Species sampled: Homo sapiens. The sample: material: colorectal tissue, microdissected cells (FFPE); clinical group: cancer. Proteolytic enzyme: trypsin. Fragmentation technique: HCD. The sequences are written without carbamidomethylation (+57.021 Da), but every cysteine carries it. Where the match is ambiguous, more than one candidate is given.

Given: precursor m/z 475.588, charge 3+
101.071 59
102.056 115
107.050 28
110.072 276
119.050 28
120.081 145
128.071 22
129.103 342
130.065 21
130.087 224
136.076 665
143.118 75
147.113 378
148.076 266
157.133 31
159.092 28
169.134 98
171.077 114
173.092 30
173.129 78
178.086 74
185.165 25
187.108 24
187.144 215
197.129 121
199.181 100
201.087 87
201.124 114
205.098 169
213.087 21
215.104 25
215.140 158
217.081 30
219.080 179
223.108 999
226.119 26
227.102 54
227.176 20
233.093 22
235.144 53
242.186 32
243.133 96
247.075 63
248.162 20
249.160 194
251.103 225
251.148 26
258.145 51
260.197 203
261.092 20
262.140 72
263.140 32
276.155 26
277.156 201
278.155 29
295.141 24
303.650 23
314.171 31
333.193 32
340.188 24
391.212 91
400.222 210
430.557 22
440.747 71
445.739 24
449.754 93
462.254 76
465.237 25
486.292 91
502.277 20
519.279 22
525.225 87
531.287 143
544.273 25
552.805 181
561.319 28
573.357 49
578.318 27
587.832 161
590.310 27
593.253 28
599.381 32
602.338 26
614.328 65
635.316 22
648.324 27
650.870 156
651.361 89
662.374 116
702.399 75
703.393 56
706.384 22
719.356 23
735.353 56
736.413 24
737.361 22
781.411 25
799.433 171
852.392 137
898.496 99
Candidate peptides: {"SYIYVHTVSLDK": "99%"}
Calculated mass: 1423.7347 Da; Organism: Homo sapiens; Residues the ladder does not order: S1-Y2, S9-L10
Assigned peaks:
  110.072 imm(H)
  129.103 y1-H2O
  130.087 y1-NH3
  136.076 imm(Y)
  147.113 y1
  173.129 int TV-CO
  187.108 int VS
  201.124 int TV
  223.108 a2
  233.093 b2-H2O
  235.144 int YV-CO
  249.160 int YI-CO
  251.103 b2
  262.140 y2
  263.140 int YV
  277.156 int YI
  391.212 y7-H2O 2+
  400.222 y7 2+
  440.747 y8-H2O 2+
  449.754 y8 2+
  462.254 y4
  531.287 y9 2+
  561.319 y5
  587.832 y10 2+
  662.374 y6
  799.433 y7
  898.496 y8